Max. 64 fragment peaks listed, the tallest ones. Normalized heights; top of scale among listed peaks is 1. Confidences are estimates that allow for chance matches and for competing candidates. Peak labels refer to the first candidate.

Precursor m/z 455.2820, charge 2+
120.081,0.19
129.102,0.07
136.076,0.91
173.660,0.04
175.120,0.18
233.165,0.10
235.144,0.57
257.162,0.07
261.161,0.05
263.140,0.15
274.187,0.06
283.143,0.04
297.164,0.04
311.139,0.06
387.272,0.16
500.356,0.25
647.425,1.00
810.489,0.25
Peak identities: 175.120 (y1); 274.187 (y2); 387.272 (y3); 500.356 (y4); 647.425 (y5); 810.489 (y6); 263.140 (b2); 257.162 (y2-NH3); 235.144 (a2); 233.165 (int. FL-CO); 261.161 (int. FL); 283.143 (int. YF-CO); 311.139 (int. YF); 120.081 (imm(F)); 136.076 (imm(Y))
Assignment: VYFLLVR (secure, 99%)
Formula: C46H72N10O9
Calculated monoisotopic mass: 908.5484 Da
Explained intensity: 96%
Bonds covered: 6 of 6
Measured neutral mass: 908.549 Da
Residues the ladder does not order: none

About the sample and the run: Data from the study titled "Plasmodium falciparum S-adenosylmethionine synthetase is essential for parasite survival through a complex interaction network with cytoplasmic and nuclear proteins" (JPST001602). Biotin labelling (50 µM); streptavidin bead enrichment; SP3 tryptic digestion; nanoLC on HSS-T3 C18 with a 40-min gradient; Orbitrap Exploris 480 positive-mode DDA Top10; label-free quantification in MaxQuant; three technical replicates. The proteins were cleaved with trypsin. Peptides were fragmented with HCD.